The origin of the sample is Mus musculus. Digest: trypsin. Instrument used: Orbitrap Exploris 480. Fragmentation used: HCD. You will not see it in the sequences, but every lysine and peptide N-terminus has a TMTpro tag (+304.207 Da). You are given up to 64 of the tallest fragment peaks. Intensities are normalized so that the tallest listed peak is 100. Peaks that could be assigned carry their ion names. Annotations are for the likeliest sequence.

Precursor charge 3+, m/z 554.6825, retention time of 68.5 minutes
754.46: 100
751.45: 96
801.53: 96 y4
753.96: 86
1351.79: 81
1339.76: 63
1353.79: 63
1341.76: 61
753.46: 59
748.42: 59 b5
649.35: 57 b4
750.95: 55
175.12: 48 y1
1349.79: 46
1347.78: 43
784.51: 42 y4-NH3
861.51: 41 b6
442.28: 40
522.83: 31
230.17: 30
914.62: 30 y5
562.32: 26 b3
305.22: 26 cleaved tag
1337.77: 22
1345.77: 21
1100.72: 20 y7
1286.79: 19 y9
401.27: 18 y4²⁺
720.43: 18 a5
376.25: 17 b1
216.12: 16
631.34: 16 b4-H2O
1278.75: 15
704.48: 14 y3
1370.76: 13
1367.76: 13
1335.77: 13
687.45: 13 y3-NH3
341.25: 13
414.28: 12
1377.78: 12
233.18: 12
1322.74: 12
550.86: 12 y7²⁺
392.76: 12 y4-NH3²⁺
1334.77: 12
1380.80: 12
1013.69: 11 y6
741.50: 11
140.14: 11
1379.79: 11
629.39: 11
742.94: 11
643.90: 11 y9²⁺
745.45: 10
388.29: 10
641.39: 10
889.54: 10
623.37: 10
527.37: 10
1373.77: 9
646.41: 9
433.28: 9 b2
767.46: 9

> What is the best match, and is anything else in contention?
1. AGESVLPPKR: confident

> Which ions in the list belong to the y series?
y1, y3, y4, y5, y6, y7 and y9.